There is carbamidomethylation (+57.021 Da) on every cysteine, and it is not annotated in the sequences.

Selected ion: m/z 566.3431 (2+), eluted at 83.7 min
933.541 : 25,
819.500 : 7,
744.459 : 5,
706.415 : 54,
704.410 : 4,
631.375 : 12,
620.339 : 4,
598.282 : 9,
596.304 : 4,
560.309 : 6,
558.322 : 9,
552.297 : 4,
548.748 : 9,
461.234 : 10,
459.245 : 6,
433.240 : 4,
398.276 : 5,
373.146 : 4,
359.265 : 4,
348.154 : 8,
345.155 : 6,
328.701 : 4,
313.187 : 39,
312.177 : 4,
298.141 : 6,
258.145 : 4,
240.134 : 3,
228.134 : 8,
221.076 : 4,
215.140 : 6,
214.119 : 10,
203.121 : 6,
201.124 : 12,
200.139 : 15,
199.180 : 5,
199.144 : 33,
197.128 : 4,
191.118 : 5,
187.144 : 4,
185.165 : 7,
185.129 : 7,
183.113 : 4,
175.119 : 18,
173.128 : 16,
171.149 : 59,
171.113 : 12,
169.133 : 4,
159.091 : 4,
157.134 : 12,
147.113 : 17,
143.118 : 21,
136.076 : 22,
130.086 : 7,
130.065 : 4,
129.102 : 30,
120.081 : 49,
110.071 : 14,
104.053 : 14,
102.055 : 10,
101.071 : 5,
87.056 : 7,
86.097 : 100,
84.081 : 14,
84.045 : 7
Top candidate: VVNIPSYLVK - 99%
Theoretical neutral mass: 1130.6699 Da | Stretches of unproven order: P5-Y7, L8-V9
Fragment ions: 84.081 imm(K-17), 86.097 imm(L/I), 87.056 imm(N), 129.102 y1-18, 130.086 y1-17, 136.076 imm(Y), 147.113 y1, 171.149 a2, 199.144 b2, 200.139 int(NI-28), 214.119 int(VN), 228.134 int(NI), 313.187 b3, 348.154 int(PSY), 359.265 y3, 560.309 int(PSYLV), 706.415 y6, 819.500 y7, 933.541 y8

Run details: The peptides come from proteins digested with trypsin.